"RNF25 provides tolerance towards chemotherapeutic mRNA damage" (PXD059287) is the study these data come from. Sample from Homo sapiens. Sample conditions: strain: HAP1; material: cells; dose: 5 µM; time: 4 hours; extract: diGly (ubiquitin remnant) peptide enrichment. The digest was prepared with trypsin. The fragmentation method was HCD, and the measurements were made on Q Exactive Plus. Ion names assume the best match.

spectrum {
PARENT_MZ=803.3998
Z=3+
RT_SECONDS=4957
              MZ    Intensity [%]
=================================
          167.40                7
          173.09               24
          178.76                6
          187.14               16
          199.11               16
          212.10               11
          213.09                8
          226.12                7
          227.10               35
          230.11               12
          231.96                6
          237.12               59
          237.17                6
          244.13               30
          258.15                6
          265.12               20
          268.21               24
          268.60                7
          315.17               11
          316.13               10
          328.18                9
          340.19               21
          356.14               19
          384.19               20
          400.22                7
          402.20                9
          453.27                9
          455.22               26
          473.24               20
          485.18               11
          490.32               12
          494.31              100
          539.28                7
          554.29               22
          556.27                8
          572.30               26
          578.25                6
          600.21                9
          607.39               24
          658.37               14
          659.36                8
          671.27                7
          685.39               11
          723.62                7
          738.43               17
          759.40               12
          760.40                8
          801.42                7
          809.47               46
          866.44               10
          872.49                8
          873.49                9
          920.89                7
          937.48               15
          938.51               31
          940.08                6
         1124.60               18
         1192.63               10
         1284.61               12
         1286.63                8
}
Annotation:
m/z 268.21: y2
m/z 494.31: y4
m/z 607.39: y5
m/z 738.43: y6
m/z 809.47: y7
m/z 938.51: y8
m/z 1124.60: y9
m/z 173.09: b2
m/z 244.13: b3
m/z 315.17: b4
m/z 402.20: b5
m/z 473.24: b6
m/z 572.30: b7
m/z 685.39: b8
m/z 1284.61: b13
m/z 226.12: b3-H2O
m/z 384.19: b5-H2O
m/z 455.22: b6-H2O
m/z 554.29: b7-H2O
m/z 199.11: internal PE-CO
m/z 212.10: internal AAS-H2O
m/z 213.09: internal DP
m/z 227.10: internal PE
m/z 230.11: internal AAS
m/z 258.15: internal SAV
m/z 316.13: internal EW
m/z 340.19: internal LPE
m/z 356.14: internal PEE
m/z 453.27: internal LPEL
m/z 671.27: internal PEEEW
Proposed peptides:
  TAAASAVLDPEEEWEAMLPELK(+8.01) - 99%
Modifications: a heavy SILAC label on K22
Formula: C100[13C]6H166N22[15N]2O37S
Protein: Condensin complex subunit 1 (NCAPD2, Q15021)
Residues the ladder does not order: T1-A2, D9-E13, P19-E20, L21-K22